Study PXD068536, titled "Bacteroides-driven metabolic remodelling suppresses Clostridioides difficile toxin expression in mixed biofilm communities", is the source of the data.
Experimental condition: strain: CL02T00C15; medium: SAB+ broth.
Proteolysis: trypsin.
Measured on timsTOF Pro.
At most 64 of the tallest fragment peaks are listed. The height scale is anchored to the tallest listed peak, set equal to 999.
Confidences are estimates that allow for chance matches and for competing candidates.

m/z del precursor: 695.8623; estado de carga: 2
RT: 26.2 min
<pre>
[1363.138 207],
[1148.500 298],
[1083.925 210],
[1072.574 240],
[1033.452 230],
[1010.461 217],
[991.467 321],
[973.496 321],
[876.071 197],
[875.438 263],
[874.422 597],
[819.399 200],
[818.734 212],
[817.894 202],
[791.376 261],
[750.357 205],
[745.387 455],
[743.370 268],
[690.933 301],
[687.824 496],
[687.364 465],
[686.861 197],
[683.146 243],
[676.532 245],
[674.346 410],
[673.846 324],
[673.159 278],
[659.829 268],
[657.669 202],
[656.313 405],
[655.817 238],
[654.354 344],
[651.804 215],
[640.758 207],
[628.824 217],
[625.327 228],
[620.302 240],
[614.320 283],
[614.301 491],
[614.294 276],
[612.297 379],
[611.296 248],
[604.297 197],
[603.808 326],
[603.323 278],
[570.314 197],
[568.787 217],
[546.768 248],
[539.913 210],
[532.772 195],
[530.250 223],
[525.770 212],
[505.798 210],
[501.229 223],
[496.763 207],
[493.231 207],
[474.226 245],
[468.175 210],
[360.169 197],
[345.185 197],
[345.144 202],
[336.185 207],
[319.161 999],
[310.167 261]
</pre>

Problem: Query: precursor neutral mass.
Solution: The calculation (m/z − 1.00728) × 2 returns 1389.710 Da.

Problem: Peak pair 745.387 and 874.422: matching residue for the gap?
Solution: The match is glutamate (E): gap 129.035, residue mass 129.043.

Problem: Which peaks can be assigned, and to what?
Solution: 319.161 = y3, 345.185 = b3, 474.226 = b4, 614.294 = b6-H2O, 686.861 = prec-H2O++, 745.387 = b7, 874.422 = b8, 973.496 = b9, 1072.574 = b10

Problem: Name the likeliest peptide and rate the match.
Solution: {"SRTETGIEVVGDK": "99%"}

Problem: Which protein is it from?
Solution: DUF4374 domain-containing protein (QNN11_04195, A0AA95HMH8), residues 281 to 293; number of other genes with the same peptide: 2.

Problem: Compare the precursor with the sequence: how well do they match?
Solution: Calculated m/z: 695.8623; error: +0.1 ppm.

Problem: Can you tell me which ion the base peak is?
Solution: mz=319.161; ion=y3; description=the last 3 residues (GDK), charge 1+